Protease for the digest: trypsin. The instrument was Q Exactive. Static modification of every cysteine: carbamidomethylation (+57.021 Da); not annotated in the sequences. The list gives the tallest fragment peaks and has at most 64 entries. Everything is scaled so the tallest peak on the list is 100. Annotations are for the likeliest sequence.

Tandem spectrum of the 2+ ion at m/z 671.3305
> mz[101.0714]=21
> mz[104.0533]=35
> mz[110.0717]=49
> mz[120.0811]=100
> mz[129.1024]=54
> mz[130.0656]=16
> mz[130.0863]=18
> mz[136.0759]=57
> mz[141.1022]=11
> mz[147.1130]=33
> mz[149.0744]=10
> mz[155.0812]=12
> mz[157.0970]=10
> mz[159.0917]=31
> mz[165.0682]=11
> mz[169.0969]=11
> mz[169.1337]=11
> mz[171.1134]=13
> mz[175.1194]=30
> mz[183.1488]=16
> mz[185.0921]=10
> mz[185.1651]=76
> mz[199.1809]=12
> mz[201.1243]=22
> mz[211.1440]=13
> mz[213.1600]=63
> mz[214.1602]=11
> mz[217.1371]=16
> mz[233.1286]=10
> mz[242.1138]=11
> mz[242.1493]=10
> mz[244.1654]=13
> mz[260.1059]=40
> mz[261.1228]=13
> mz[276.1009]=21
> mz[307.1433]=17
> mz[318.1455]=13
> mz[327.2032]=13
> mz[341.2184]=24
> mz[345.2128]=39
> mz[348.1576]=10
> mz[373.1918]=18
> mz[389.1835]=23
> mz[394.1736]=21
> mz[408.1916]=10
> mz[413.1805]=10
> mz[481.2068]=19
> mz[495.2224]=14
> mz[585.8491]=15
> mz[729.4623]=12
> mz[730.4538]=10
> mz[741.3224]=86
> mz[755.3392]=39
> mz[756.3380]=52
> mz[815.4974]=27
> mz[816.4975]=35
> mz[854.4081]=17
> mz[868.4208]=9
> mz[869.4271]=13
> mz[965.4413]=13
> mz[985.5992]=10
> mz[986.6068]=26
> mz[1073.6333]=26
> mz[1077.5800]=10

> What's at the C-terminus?
Lysine, written K.

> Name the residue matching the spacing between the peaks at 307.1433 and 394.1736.
A gap of 87.0303 fits serine (S), residue mass 87.0320.

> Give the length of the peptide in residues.
The peptide has 11 residues.

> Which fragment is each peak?
147.1130 is y1, 307.1433 is y2, 394.1736 is y3, 481.2068 is y4, 741.3224 is y6, 854.4081 is y7, 213.1600 is b2, 129.1024 is y1-H2O, 130.0863 is y1-NH3, 965.4413 is y8-NH3, 185.1651 is a2, 348.1576 is int. PYS, 389.1835 is int. LM(ox)Q, 101.0714 is imm. Q, 104.0533 is imm. M, 136.0759 is imm. Y

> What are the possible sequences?
VLM(ox)QLPYSSCK 99%

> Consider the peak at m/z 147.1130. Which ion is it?
The peak at m/z 147.1130 is the ion y1, which here means the last residue (K), charge 1+.

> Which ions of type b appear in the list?
b2.

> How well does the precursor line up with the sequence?
The m/z calculates to 671.3307, so the error is -0.3 ppm.

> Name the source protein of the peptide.
Uncharacterized protein (M513_10152, A0A085LVK4), residues 347 to 357; the same sequence is also encoded elsewhere (other genes: 1).